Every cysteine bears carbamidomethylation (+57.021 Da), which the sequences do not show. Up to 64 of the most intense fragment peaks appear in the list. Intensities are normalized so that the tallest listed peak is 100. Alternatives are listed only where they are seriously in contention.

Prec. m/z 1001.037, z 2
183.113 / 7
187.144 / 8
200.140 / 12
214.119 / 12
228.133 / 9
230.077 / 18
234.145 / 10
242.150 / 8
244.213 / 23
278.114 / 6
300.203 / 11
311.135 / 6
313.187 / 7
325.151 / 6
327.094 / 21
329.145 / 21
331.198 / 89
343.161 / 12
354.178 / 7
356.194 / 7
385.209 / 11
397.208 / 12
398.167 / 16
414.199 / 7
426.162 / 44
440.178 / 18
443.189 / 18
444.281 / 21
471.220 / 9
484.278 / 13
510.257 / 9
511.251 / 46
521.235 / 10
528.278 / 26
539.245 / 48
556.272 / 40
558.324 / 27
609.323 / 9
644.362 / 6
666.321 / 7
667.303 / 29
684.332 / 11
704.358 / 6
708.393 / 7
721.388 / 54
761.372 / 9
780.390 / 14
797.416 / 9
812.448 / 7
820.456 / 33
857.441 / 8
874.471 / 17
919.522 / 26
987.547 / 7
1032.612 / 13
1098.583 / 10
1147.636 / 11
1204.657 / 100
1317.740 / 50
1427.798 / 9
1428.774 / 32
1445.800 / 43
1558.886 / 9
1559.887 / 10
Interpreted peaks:
234.145 → y2 +SK
331.198 → y3 +P
444.281 → y4 +L
558.324 → y5 +N
721.388 → y6 +Y
820.456 → y7 +V
919.522 → y8 +V
1032.612 → y9 +I
1147.636 → y10 +D
1204.657 → y11 +G
1317.740 → y12 +I
1445.800 → y13 +Q
1558.886 → y14 +I
214.119 → b3 +GGV
329.145 → b4 +D
443.189 → b5 +N
556.272 → b6 +I
684.332 → b7 +Q
797.416 → b8 +I
313.187 → y3-H2O
704.358 → y6-NH3
1427.798 → y13-H2O
1428.774 → y13-NH3
311.135 → b4-H2O
426.162 → b5-NH3
539.245 → b6-NH3
666.321 → b7-H2O
667.303 → b7-NH3
780.390 → b8-NH3
528.278 → a6
200.140 → internal NI-CO
228.133 → internal NI
230.077 → internal DN
242.150 → internal IQ
278.114 → internal YN
343.161 → internal DNI
356.194 → internal NIQ
385.209 → internal GDIV
414.199 → internal QIGD
471.220 → internal DNIQ
1559.887 → y14 isotope
First choice: GGVDNIQIGDIVVYNLPSK
Estimated confidence: 99%
Modified residues: none | Formula: C89H145N23O29 | Calculated monoisotopic mass: 2000.0579 Da | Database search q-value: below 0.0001 | Organism: Entamoeba histolytica | Order not fixed by the main ion series: G1-V3, S18-K19

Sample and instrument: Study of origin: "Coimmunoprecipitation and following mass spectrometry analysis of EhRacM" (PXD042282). This one is from Entamoeba histolytica HM-1:IMSS. The study asks which proteins bind the Rho small GTPase EhRacM, a negative regulator of macropinocytosis in Entamoeba histolytica. HA-tagged EhRacM and an empty HA vector (mock) were expressed in trophozoites, crosslinked, and immunoprecipitated with anti-HA. Three independent co-IP pairs were analysed by shotgun proteomics. Conditions of this sample: strain: HM-1:IMSS; material: trophozoites; genotype: empty vector (pEhEx-HA mock); treatment: DSP crosslinking; medium: BIS medium; extract: anti-HA co-immunoprecipitation eluate. Peptides were produced with trypsin as the protease. Measured on Orbitrap Fusion Lumos.